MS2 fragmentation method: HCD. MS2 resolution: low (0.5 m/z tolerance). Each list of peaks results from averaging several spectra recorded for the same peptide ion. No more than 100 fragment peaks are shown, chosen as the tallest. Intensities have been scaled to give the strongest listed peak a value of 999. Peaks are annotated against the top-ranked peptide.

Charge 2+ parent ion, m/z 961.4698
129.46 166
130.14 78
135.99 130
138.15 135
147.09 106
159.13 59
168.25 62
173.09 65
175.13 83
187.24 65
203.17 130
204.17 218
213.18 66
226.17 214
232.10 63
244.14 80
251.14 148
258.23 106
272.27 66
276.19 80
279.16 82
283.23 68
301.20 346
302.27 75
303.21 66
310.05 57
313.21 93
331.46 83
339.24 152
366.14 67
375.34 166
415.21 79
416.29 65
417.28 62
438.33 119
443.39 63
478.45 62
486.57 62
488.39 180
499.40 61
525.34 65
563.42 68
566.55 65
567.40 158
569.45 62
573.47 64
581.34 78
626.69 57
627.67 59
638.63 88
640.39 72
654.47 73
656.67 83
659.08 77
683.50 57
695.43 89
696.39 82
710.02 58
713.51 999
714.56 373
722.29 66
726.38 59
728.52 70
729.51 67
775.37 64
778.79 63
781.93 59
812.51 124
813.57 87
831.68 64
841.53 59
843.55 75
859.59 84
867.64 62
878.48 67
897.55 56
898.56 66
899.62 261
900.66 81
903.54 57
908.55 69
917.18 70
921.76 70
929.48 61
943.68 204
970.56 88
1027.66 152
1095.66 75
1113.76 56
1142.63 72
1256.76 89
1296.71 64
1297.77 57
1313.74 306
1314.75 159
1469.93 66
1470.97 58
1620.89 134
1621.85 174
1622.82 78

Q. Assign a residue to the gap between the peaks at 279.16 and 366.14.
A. It works out to 86.98, which fits serine (S) (residue mass 87.03).

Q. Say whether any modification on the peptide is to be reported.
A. No modifications to list.

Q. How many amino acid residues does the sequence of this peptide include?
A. 19 amino acid residues.

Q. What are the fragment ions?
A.
130.14,y1-NH3
147.09,y1
251.14,a2
258.23,y2-H2O
276.19,y2
279.16,b2
366.14,b3
375.34,y3
488.39,y4
581.34,a6
695.43,y6-H2O
713.51,y6
714.56,y6 isotope
812.51,y7
878.48,b9-NH3
899.62,y8
900.66,y8 isotope
970.56,y9
1027.66,y10
1142.63,y11
1256.76,y12
1296.71,y13-NH3
1297.77,y13-NH3 isotope
1313.74,y13
1314.75,y13 isotope
1469.93,y15
1470.97,y15 isotope

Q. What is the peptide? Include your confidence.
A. FMSSGVGNDGASVPQIVEK (99%)

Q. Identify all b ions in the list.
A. b2 and b3.